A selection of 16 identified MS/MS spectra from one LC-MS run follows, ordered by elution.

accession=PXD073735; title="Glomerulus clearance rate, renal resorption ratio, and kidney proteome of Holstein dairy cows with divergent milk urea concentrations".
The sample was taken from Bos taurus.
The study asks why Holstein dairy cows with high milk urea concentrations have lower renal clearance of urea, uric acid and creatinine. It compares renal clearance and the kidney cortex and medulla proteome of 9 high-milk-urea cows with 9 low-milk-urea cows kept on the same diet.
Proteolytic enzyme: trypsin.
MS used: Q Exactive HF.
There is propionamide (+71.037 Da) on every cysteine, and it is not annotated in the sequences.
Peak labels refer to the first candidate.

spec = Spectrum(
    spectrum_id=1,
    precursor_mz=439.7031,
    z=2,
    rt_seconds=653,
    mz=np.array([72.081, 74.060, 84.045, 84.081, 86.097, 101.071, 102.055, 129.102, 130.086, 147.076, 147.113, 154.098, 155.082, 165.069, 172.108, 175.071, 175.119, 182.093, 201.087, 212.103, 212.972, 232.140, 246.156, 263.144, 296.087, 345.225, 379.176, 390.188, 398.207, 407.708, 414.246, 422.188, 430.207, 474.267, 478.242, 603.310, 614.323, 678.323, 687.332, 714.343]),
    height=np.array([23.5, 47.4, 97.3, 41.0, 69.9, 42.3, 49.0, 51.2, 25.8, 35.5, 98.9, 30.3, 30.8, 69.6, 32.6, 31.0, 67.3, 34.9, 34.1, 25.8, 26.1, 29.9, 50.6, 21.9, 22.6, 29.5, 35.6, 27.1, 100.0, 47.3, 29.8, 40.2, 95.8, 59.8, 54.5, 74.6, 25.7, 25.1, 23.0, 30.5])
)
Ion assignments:
ion	m/z
immonium V	72.081
immonium E-H2O	84.045
immonium Q	101.071
immonium E	102.055
y1	175.119
b2-CH4SO	212.103
y2	246.156
y3	345.225
p-CH4SO^2+	407.708
y4	474.267
y5	603.310
y6-NH3	714.343
Suggested sequence: M(ox)QEEVAR (90%)
Molecular formula: C34H59N11O14S
Mass error: -5.4 ppm
Share of listed intensity explained: 33%
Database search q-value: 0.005
Source protein: Plectin (PLEC, A0A3Q1MRS3)
Protein's organism: Bos taurus
Order not fixed by the main ion series: M1-Q2

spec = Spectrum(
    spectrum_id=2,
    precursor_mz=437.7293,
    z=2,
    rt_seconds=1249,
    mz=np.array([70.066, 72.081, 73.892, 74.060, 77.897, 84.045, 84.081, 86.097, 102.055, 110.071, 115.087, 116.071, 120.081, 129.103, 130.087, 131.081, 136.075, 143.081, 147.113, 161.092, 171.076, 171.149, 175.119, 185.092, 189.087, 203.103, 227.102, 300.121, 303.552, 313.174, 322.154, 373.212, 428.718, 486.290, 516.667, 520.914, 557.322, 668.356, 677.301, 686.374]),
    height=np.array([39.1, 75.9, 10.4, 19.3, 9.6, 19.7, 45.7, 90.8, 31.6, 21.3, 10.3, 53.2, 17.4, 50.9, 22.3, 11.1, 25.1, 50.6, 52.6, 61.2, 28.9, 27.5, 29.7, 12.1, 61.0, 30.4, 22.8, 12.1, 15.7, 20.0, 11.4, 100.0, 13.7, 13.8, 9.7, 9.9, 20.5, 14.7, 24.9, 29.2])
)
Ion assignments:
ion	m/z
immonium P	70.066
immonium T	74.060
immonium E-H2O	84.045
immonium K-NH3	84.081
immonium L/I	86.097
immonium E	102.055
y1-H2O	129.103
y1-NH3	130.087
y1	147.113
a2	161.092
b2-H2O	171.076
b2	189.087
internal-PE	227.102
b3-H2O	300.121
y3	373.212
p-H2O^2+	428.718
y4	486.290
y5	557.322
y6-H2O	668.356
y6	686.374
Suggested sequence: STEALPEK (99%)
Molecular formula: C37H63N9O15
Mass error: -0.4 ppm
Share of listed intensity explained: 61%
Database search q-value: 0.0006
Source protein: Utrophin (UTRN, A0AAA9TJR2)
Protein's organism: Bos taurus
Order not fixed by the main ion series: S1-T2, P6-E7

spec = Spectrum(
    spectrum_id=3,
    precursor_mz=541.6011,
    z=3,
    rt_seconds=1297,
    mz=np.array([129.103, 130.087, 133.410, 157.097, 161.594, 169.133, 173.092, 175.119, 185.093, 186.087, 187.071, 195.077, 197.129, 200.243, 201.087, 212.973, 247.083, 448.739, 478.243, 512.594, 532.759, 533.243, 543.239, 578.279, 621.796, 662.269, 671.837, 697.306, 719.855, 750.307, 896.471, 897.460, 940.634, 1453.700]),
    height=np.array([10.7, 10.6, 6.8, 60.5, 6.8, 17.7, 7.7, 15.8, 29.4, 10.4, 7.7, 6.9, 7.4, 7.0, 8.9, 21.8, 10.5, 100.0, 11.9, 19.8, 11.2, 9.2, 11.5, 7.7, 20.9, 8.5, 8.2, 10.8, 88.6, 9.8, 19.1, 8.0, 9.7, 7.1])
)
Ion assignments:
ion	m/z
a2	157.097
internal-PV-CO	169.133
y1	175.119
b2	185.093
internal-PV	197.129
y7^2+	448.739
y14^3+	512.594
internal-PVSGSD	543.239
y10^2+	578.279
y11^2+	621.796
y13^2+	719.855
y7	896.471
Suggested sequence: SPPVSGSDPENQRPR (90%)
Molecular formula: C66H107N23O25
Mass error: +0.4 ppm
Share of listed intensity explained: 65%
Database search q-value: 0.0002
Source protein: Tetratricopeptide repeat, ankyrin repeat and coiled-coil containing 1 (TANC1, G3X6E6)
Protein's organism: Bos taurus
Order not fixed by the main ion series: P3-V4, G6-D8, P9-P14

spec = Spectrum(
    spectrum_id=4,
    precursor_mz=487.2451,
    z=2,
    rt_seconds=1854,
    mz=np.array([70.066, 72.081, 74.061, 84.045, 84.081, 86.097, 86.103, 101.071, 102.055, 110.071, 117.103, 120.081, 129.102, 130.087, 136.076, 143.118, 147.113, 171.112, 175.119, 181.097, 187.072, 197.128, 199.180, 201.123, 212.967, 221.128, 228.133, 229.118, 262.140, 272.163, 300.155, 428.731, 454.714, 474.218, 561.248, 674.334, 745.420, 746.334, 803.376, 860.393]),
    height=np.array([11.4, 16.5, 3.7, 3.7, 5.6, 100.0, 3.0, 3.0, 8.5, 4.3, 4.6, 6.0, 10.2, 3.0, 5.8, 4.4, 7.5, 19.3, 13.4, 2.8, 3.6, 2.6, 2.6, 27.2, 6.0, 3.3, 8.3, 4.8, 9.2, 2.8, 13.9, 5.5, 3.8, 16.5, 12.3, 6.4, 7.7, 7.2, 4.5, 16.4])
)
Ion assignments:
ion	m/z
immonium P	70.066
immonium E-H2O	84.045
immonium K-NH3	84.081
immonium L/I	86.097
immonium E	102.055
y1-H2O	129.102
y1-NH3	130.087
a2	143.118
y1	147.113
b2	171.112
internal-GE	187.072
internal-LS	201.123
y2	262.140
a3	272.163
b3	300.155
y4	474.218
y5	561.248
y6	674.334
y7	803.376
y8	860.393
Suggested sequence: IGELSPDDK (99%)
Molecular formula: C41H68N10O17
Mass error: -0.8 ppm
Share of listed intensity explained: 71%
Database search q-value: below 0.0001
Source protein: Sulfite oxidase, mitochondrial (SUOX, Q3MHX0)
Protein's organism: Bos taurus
Order not fixed by the main ion series: P6-D7

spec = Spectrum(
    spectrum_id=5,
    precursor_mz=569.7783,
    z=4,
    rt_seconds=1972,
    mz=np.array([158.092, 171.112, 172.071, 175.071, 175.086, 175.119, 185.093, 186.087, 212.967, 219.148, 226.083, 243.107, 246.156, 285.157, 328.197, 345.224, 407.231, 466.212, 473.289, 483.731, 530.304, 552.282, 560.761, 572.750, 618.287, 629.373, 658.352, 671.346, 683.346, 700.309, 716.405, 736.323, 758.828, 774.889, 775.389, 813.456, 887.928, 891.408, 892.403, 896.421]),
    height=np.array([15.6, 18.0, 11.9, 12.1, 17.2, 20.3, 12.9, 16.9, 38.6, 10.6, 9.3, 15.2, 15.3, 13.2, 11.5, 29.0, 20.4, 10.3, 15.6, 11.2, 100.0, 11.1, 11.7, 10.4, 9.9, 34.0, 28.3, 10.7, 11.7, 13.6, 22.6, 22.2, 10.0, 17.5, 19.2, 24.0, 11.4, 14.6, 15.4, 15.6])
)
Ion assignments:
ion	m/z
y1-NH3	158.092
b2	171.112
internal-GN	172.071
y1	175.119
internal-PS	185.093
internal-NA	186.087
internal-GNA	243.107
y2	246.156
b3	285.157
y3-NH3	328.197
y3	345.224
y8^2+	407.231
y4	473.289
y5	530.304
y6	629.373
y7	716.405
internal-PHKEDE	736.323
y14^2+	774.889
y14^2+ iso1	775.389
y8	813.456
y17-NH3^2+	887.928
Suggested sequence: IGNAEDGAPHKEDEPSVGQVAR (99%)
Molecular formula: C94H150N30O36
Mass error: +0.5 ppm
Share of listed intensity explained: 63%
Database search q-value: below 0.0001
Source protein: (E3-independent) E2 ubiquitin-conjugating enzyme (UBE2O, F1N3I3)
Protein's organism: Bos taurus
Order not fixed by the main ion series: I1-G2, A4-A8, P9-E14

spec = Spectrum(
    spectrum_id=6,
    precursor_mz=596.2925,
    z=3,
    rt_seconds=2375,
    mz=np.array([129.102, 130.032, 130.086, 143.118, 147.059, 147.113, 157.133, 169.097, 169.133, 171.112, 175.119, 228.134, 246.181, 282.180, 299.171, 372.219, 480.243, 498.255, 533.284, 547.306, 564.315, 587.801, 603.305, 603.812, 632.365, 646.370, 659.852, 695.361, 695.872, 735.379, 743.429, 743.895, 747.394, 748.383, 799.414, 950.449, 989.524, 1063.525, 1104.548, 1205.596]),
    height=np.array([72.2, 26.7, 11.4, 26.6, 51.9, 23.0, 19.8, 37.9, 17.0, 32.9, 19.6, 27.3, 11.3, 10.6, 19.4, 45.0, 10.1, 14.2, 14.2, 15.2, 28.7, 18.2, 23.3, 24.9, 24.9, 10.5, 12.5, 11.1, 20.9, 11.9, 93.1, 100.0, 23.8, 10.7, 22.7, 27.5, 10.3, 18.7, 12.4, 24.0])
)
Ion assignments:
ion	m/z
y1-H2O	129.102
y1-NH3	130.086
y1	147.113
b2	228.134
y2	246.181
y7^2+	372.219
internal-PVEAT	498.255
y5	547.306
y6	646.370
y7	743.429
Suggested sequence: VQVQDNEGCPVEATVK (90%)
Molecular formula: C74H123N21O28S
Mass error: -0.6 ppm
Share of listed intensity explained: 31%
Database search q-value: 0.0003
Order not fixed by the main ion series: V1-Q2, V3-C9, E12-T14

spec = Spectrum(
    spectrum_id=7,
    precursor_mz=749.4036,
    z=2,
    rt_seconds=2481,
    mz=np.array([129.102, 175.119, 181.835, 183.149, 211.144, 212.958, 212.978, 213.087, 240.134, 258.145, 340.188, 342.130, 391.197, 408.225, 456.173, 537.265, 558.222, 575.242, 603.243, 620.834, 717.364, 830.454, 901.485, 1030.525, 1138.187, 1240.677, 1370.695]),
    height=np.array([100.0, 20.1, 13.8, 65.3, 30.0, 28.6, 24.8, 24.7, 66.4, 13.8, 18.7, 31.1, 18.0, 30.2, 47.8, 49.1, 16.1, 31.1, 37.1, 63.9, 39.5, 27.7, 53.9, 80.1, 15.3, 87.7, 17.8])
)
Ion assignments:
ion	m/z
y1	175.119
internal-PI-CO	183.149
internal-PI	211.144
b2-H2O	240.134
b2	258.145
internal-EPI	340.188
y12^2+	620.834
y7	717.364
y8	830.454
y9	901.485
y10	1030.525
y12	1240.677
Suggested sequence: KEPIEALNTAQGAR (90%)
Molecular formula: C63H108N20O22
Mass error: -1.4 ppm
Share of listed intensity explained: 54%
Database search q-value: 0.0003
Source protein: Transmembrane protein 65 (TMEM65, Q0VCH8)
Protein's organism: Bos taurus
Order not fixed by the main ion series: K1-E2, P3-I4, N8-A13

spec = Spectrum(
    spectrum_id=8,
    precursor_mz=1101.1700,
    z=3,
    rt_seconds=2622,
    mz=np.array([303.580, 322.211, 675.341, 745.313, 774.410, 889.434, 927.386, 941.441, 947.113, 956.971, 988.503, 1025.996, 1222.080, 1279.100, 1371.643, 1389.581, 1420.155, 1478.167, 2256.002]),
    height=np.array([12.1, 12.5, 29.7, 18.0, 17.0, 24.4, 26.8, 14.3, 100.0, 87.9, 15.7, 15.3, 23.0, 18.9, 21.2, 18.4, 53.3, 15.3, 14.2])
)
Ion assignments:
ion	m/z
y6	675.341
b7	745.313
y7	774.410
y8	889.434
y18^2+	956.971
y9	988.503
y23^2+	1279.100
y25^2+	1371.643
b12	1389.581
y26^2+	1420.155
Suggested sequence: AEFDPGQDTYQHPPKDSSGQQVDVSPTSQR (90%)
Molecular formula: C139H209N41O53
Mass error: -1.1 ppm
Share of listed intensity explained: 57%
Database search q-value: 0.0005
Source protein: Aconitate hydratase, mitochondrial (ACO2, P20004)
Protein's organism: Bos taurus
Order not fixed by the main ion series: A1-D4, G6-Q7, D8-H12, P13-Q21, S25-R30

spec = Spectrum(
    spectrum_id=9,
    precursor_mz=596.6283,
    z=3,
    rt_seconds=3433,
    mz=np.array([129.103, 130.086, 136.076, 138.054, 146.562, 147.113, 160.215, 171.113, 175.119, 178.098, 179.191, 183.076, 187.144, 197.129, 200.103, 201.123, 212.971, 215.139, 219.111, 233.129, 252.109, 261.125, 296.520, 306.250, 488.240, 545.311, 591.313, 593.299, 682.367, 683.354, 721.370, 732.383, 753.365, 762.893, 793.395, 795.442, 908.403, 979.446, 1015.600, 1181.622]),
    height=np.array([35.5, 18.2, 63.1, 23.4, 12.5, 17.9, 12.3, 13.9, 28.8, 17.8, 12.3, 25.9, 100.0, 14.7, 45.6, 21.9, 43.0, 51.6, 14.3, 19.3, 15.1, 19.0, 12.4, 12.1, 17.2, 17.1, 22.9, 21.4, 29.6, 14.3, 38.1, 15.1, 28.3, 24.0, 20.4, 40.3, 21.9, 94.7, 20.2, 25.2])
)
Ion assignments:
ion	m/z
immonium Y	136.076
y1	175.119
b2-NH3	183.076
b2	200.103
y4	545.311
y10^2+	591.313
y5	682.367
y12^2+	721.370
y6	795.442
y10	1181.622
Suggested sequence: AQM(ox)PYTDAVIHEIQR (99%)
Molecular formula: C77H122N22O25S
Mass error: -2.3 ppm
Share of listed intensity explained: 31%
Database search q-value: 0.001
Order not fixed by the main ion series: A1-Q2, P4-Y5, T6-V9, E12-Q14

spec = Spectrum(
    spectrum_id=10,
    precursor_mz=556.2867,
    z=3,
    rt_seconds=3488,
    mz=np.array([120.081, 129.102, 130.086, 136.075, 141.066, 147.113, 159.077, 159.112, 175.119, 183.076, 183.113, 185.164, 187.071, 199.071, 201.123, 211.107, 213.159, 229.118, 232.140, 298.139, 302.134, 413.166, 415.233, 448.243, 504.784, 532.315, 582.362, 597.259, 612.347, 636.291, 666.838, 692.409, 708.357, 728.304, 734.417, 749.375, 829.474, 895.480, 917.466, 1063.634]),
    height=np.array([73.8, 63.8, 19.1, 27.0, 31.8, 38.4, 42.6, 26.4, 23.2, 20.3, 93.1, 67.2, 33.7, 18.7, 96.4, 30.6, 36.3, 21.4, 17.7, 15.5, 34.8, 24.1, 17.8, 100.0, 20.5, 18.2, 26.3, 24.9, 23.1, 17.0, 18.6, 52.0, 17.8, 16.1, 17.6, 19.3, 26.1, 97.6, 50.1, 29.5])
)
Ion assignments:
ion	m/z
y1-H2O	129.102
y1-NH3	130.086
y1	147.113
a2	201.123
b2-H2O	211.107
b2	229.118
internal-SVD	302.134
y7^2+	448.243
y8^2+	504.784
internal-PNCHL	636.291
internal-PNCHLI	749.375
y7	895.480
Suggested sequence: EVESVDLPNCHLIK (90%)
Molecular formula: C72H119N19O24S
Mass error: -0.8 ppm
Share of listed intensity explained: 39%
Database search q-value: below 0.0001
Source protein: Serum paraoxonase/arylesterase 2 (PON2, Q58DS7)
Protein's organism: Bos taurus
Order not fixed by the main ion series: E1-V2, E3-D6, P8-I13

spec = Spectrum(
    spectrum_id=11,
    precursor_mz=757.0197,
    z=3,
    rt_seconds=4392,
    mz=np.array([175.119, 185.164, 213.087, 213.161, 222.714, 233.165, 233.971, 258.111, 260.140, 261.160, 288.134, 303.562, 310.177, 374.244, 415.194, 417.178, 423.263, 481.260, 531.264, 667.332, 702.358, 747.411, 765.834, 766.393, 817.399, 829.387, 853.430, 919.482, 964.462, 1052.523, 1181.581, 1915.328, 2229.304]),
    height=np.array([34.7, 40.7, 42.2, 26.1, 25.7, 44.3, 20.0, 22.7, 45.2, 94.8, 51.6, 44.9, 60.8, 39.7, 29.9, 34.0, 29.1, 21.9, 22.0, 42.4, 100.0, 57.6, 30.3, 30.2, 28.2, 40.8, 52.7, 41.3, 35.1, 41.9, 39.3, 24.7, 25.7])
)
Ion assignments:
ion	m/z
a2	260.140
b2	288.134
y2	310.177
b3	417.178
y3	423.263
y5	667.332
y6	766.393
b7	829.387
y7	853.430
y8-NH3	964.462
y9	1052.523
y10	1181.581
Suggested sequence: TWELANNMQEAQSVDEIYK (99%)
Molecular formula: C98H149N25O35S
Mass error: +0.2 ppm
Share of listed intensity explained: 38%
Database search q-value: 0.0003
Source protein: COP9 signalosome complex subunit 5 (COPS5, A0AAA9T0R6)
Protein's organism: Bos taurus
Order not fixed by the main ion series: T1-W2, L4-N7, M8-Q9, A11-Q12, D15-E16, Y18-K19

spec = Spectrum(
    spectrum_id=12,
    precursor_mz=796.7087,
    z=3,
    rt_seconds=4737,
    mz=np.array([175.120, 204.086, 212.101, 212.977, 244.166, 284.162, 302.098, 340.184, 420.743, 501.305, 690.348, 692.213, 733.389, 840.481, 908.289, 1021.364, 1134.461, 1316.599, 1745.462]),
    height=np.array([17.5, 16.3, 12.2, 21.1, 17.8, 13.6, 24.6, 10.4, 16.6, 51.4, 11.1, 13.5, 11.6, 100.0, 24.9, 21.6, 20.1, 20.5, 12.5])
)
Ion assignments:
ion	m/z
internal-PSV	284.162
internal-GDE	302.098
internal-PLE	340.184
y8^2+	420.743
y5	501.305
y20^3+	690.348
b7	692.213
y8	840.481
b9	908.289
b10	1021.364
b11	1134.461
Suggested sequence: M(ox)GDEGGESELLGEDLPLEPSVAK (90%)
Molecular formula: C100H162N24O41S
Mass error: -0.3 ppm
Share of listed intensity explained: 70%
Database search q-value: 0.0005
Source protein: C-Jun-amino-terminal kinase-interacting protein 4 (SPAG9, A0A3Q1NAH5)
Protein's organism: Bos taurus
Order not fixed by the main ion series: M1-D3, E4-E7, S8-E9, G12-L15, P16-E18, P19-K23

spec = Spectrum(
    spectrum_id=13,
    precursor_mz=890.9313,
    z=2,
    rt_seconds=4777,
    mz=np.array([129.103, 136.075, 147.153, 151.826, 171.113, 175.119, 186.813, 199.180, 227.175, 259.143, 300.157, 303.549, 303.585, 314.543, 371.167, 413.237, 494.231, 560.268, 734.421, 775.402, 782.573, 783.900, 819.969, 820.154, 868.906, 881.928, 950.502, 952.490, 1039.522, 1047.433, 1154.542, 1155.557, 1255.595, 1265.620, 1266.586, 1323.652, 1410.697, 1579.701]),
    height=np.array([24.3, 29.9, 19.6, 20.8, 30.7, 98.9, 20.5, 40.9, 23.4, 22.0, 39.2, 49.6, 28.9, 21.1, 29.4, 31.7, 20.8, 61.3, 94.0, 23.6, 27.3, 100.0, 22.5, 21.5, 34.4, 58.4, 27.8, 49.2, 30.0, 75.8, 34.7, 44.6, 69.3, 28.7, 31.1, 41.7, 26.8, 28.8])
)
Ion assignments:
ion	m/z
y1	175.119
y2-NH3	259.143
b3	371.167
y6	734.421
y13^2+	783.900
p-H2O^2+	881.928
y8	950.502
b9	1047.433
y11	1323.652
y12	1410.697
Suggested sequence: (ac)-GDRSPFETDMLTLTR (90%)
Molecular formula: C75H121N21O27S
Mass error: +1.1 ppm
Share of listed intensity explained: 39%
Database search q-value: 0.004
Source protein: Fructose-1,6-bisphosphatase isozyme 2 (FBP2, Q2KJJ9)
Protein's organism: Bos taurus
Order not fixed by the main ion series: G1-D2, P5-E7, T8-D9, M10-T14
Likely co-fragmented peptide: IGIELTDSPYVVTSMR [z=2] - b2 171.113, b4 413.237, y8 952.490, y9 1039.522, y11 1255.595

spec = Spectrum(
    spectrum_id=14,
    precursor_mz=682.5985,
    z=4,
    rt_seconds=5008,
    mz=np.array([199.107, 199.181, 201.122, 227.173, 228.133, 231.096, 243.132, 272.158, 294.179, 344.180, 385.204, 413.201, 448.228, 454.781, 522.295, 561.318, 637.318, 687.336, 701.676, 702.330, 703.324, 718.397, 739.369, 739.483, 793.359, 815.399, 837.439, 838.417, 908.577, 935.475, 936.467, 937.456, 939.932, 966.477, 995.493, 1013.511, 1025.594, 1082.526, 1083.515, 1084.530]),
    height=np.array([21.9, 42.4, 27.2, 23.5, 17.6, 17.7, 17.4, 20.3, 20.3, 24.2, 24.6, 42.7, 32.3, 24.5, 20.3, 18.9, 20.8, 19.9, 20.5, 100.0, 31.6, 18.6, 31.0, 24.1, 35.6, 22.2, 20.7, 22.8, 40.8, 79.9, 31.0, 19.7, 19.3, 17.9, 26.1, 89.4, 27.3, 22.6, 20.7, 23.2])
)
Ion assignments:
ion	m/z
a2	199.181
b2	227.173
y4	448.228
y5	561.318
y7	838.417
y8	935.475
y9	1082.526
Suggested sequence: LIAVDISQVETTSSSNFPNYIAAMR (90%)
Molecular formula: C119H191N31O40S
Mass error: +2.3 ppm
Share of listed intensity explained: 21%
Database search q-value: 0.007
Source protein: sn-1-specific diacylglycerol lipase ABHD11 (ABHD11, Q3SZ73)
Protein's organism: Bos taurus
Order not fixed by the main ion series: A3-N16, N19-Y20, A22-R25

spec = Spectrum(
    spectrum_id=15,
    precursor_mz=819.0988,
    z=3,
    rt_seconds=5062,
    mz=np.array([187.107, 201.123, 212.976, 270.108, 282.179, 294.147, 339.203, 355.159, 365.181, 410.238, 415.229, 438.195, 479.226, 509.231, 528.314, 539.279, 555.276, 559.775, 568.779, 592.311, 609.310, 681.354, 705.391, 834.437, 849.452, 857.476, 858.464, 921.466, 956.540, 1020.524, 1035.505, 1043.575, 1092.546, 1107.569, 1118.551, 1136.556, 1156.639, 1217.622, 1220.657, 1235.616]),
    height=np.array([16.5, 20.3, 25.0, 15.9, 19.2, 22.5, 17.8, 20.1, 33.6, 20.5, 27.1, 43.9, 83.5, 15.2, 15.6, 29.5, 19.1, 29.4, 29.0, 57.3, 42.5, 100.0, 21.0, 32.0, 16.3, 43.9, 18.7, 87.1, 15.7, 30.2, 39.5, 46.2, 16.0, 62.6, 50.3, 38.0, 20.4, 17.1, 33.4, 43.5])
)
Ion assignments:
ion	m/z
internal-SV	187.107
internal-TV	201.123
y2	294.147
b4	339.203
internal-PAGE	355.159
y3	365.181
b5	410.238
y4-CH4SO	415.229
y4	479.226
y5-CH4SO	528.314
b6	539.279
internal-PAGETV	555.276
y5	592.311
b8	681.354
y6	705.391
y7	834.437
b10	849.452
y8	921.466
y9-CH4SO	956.540
y9	1020.524
b12	1035.505
y10-CH4SO	1043.575
y10	1107.569
b13-H2O	1118.551
b13	1136.556
b14-H2O	1217.622
y11	1220.657
b14	1235.616
Suggested sequence: LGPAAEAAPAGETVISVSELINAM(ox)K (99%)
Molecular formula: C106H179N27O37S
Mass error: +2.8 ppm
Share of listed intensity explained: 76%
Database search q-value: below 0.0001
Source protein: Mitochondrial proton/calcium exchanger protein (LETM1, Q0VCA3)
Protein's organism: Bos taurus
Order not fixed by the main ion series: L1-A4, P9-A10, G11-E12, M24-K25

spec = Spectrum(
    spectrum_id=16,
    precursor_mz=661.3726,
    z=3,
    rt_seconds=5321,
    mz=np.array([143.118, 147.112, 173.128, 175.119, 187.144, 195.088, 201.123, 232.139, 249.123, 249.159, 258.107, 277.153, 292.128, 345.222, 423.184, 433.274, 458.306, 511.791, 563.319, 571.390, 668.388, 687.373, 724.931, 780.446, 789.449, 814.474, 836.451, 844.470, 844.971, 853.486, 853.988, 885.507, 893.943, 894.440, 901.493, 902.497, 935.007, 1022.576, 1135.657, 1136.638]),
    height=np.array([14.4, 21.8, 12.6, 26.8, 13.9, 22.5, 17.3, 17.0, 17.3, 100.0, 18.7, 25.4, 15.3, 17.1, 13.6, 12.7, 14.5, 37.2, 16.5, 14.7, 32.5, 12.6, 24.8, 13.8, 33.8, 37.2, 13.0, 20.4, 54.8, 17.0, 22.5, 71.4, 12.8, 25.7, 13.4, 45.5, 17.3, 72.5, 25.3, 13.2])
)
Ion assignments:
ion	m/z
internal-LS-CO	173.128
y1	175.119
internal-LS	201.123
y2	232.139
a2	249.159
internal-QE	258.107
b2	277.153
internal-YQ	292.128
y3	345.222
y4	458.306
y9^2+	511.791
y5	571.390
y12^2+	668.388
y13^2+	724.931
y14-H2O^2+	780.446
y14^2+	789.449
y7	814.474
y15-H2O^2+	844.470
y15-NH3^2+	844.971
y15^2+	853.486
y15^2+ iso1	853.988
y8	885.507
y16^2+	935.007
y9	1022.576
y10	1135.657
Suggested sequence: LYQELSLLHANELLLGR (99%)
Molecular formula: C90H148N24O26
Mass error: -1.9 ppm
Share of listed intensity explained: 74%
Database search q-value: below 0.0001
Source protein: Amino acid transporter heavy chain SLC3A1 (SLC3A1, Q3SZF7)
Protein's organism: Bos taurus
Order not fixed by the main ion series: S6-L7, N11-E12